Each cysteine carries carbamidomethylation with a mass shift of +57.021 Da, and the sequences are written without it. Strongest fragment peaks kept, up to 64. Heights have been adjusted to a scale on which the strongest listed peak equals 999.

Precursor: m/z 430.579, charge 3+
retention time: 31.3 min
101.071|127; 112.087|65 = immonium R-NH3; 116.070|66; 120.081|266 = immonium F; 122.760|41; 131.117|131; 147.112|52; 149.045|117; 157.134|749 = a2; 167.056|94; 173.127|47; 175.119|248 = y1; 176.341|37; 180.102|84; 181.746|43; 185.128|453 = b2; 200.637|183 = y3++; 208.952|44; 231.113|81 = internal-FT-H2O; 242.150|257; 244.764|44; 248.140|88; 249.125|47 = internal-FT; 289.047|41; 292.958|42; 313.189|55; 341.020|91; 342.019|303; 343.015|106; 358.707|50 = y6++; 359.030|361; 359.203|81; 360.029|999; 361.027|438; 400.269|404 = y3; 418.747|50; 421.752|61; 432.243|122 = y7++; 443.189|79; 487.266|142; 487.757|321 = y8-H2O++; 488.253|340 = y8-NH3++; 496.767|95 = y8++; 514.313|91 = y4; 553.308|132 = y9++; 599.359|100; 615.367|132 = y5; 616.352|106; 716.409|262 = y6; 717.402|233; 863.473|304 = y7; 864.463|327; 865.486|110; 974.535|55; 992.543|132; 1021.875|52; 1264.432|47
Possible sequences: {"LALQ[+0.9840]FTTNPKR": "firm, 99%"}
PTMs: deamidation on Q4
Chemical formula: C58H96N16O17
Explained intensity: 45%
Backbone bonds with an ion: 8 of 10
Organism: Homo sapiens
Order not fixed by the main ion series: L1-A2, P9-K10

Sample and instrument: Organism of origin: Homo sapiens. Proteolysis was carried out with trypsin. Precursor fragmentation: HCD.